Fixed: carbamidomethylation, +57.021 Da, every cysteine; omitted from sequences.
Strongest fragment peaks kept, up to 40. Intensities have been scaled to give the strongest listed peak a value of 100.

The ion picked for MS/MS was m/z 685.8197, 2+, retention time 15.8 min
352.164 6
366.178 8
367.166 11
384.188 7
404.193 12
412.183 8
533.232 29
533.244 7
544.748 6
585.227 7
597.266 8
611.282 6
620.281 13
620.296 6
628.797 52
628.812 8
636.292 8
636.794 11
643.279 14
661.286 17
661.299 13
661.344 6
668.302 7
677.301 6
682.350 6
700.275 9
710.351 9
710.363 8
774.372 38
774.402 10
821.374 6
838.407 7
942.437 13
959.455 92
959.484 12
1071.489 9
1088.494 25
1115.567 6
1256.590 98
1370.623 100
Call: GGPAEGQLQENDR [confident, 99%]
PTMs: none
Elemental formula: C54H87N19O23
Calculated mass: 1369.6222 Da
Source protein: Tight junction protein 1 (TJP1, Q07157)
Organism: Homo sapiens
Neutral mass: 1369.625 Da
Order taken from the database: P3-A4, G6-Q7, N11-R13
Annotation: a5 at 384.188, y3 at 404.193, b5 at 412.183, y4 at 533.232, y9++ at 544.748, b7 at 597.266, y11-NH3++ at 620.281, y11++ at 628.797, y5-H2O at 643.279, y5 at 661.286, precursor-NH3++ at 677.301, a8 at 682.350, b8 at 710.351, y6 at 774.372, b9-NH3 at 821.374, b9 at 838.407, y8-NH3 at 942.437, y8 at 959.455, y9-NH3 at 1071.489, y9 at 1088.494, y11 at 1256.590, precursor at 1370.623

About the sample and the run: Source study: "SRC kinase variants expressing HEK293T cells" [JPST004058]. The origin of the sample is Homo sapiens. Sample conditions: strain: HEK293T; material: cell lysate; extract: TiO2 phosphopeptide enrichment. Protein cleavage by trypsin.